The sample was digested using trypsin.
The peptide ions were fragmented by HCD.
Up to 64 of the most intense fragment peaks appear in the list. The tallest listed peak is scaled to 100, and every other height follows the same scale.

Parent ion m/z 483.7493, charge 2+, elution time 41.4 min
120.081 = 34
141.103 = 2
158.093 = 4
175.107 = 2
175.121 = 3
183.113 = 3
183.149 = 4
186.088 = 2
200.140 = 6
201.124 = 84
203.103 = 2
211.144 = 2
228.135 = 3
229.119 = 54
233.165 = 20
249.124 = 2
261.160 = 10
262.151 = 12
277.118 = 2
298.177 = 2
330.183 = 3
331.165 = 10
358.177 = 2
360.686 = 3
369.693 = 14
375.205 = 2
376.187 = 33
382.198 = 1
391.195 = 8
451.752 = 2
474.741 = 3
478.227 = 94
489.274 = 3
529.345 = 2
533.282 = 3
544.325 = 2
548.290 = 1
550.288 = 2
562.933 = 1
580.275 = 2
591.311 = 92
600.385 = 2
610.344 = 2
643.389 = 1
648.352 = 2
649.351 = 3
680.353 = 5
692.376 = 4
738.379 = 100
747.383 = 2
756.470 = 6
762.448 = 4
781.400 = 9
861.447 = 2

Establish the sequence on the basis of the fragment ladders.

The precursor's neutral mass is 965.484 Da, given m/z 483.7493 and charge 2+.

y ladder as read from the C-terminus, with water plus a proton (19.018) as the base:
y1 175.121: +156.103 = R
y2 262.151: +87.030 = S
y3 391.195: +129.044 = E
y4 478.227: +87.032 = S
y5 591.311: +113.084 = L/I
y6 738.379: +147.068 = F
From the final y ion to the full peptide (MH+): 228.11 = a mass that would fit D + L/I, or E + V, or M + P

Start at 1.007 (a proton) and follow the b series from the N-terminus:
b2 229.119: +228.112 = a mass that would fit D + L/I, or E + V, or M + P
b3 376.187: +147.068 = F
b4 489.274: +113.087 = L/I

Partial sequence: <228.112>FLSESR. Leu and Ile weigh the same, so both are written L.

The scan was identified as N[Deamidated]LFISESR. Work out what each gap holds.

The gap of 228.112 is N[Deamidated]L, calculated 228.111.
Calculated mass 965.482 Da; observed 965.484 Da.

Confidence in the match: very strong
What each peak is:
* 738.379 = y6
* 478.227 = y4
* 591.311 = y5
* 201.124 = a2
* 229.119 = b2
* 120.081 = Imm-F
* 376.187 = b3
* 233.165 = int. LF-CO
* 369.693 = y6++
* 262.151 = y2
* 261.160 = int. LF
* 391.195 = y3
* 158.093 = y1-NH3
* 175.121 = y1
* 474.741 = parent-H2O++
* 489.274 = b4
* 360.686 = y6-H2O++
* 358.177 = b3-H2O